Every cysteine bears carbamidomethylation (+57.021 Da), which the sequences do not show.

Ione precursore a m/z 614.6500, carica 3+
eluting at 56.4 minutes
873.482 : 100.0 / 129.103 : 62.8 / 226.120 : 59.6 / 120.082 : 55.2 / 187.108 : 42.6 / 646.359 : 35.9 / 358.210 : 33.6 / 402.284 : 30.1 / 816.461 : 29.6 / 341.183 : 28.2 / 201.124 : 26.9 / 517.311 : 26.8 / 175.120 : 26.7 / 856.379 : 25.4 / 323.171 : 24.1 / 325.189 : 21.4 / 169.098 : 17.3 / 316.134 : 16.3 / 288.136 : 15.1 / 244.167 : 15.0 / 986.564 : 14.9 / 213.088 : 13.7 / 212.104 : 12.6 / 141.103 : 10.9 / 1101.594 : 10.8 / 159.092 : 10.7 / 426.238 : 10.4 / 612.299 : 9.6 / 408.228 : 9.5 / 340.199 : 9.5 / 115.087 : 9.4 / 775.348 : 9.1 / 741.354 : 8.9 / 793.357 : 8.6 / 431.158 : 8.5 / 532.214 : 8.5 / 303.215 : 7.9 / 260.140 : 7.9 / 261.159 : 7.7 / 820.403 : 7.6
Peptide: PQVTWEDIGGLEDVKR - very high
PTMs: none
Calculated mass: 1840.9319 Da
Observed mass: 1840.928 Da
Residues whose order the peaks leave open: P1-Q2, W5-E6, G10-L11
Ion assignments:
m/z 159.092: imm(W)
m/z 175.120: y1+
m/z 201.124: int(VT)
m/z 226.120: b2+
m/z 260.140: int(TW-CO)
m/z 288.136: int(TW)
m/z 303.215: y2+
m/z 325.189: b3+
m/z 402.284: y3+
m/z 408.228: b4-H2O+
m/z 426.238: b4+
m/z 431.158: int(WED)
m/z 517.311: y4+
m/z 646.359: y5+
m/z 741.354: b6+
m/z 816.461: y7+
m/z 856.379: b7+
m/z 873.482: y8+
m/z 986.564: y9+
m/z 1101.594: y10+

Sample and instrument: The sample analysed here came from Homo sapiens. Fragmentation was done with HCD.